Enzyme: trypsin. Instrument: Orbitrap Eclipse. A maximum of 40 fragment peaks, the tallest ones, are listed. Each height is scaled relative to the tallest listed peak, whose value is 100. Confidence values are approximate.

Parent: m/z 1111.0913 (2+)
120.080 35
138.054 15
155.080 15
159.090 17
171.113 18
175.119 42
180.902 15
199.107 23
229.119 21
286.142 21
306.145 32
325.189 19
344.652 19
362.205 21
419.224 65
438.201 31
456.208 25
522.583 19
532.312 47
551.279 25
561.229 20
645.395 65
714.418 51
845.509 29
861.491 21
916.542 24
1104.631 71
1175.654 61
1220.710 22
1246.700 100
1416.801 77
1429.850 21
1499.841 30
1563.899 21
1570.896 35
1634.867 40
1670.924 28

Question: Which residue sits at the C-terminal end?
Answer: Lysine [K].

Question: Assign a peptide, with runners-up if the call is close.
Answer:
- ADVSTIAM(ox)GIAASTASIILGGGTK	confident

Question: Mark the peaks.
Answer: 171.11 = GI internal; 286.14 = b(3); 362.21 = y(4); 419.22 = y(5); 456.21 = b(5)-H2O; 532.31 = y(6); 645.40 = y(7); 845.51 = y(9); 916.54 = y(10); 1104.63 = y(12); 1175.65 = y(13); 1246.70 = y(14); 1416.80 = y(16); 1499.84 = y(17)-CH4SO; 1634.87 = y(18)

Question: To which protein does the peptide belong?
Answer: ATP-dependent Clp protease proteolytic subunit (KIW84_024125, A0A9D4YKP0, Pisum sativum), residues 155 to 178.

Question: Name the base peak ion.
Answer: m/z 1246.700 corresponds to y(14), i.e. the last 14 residues (AASTASIILGGGTK), charge 1+.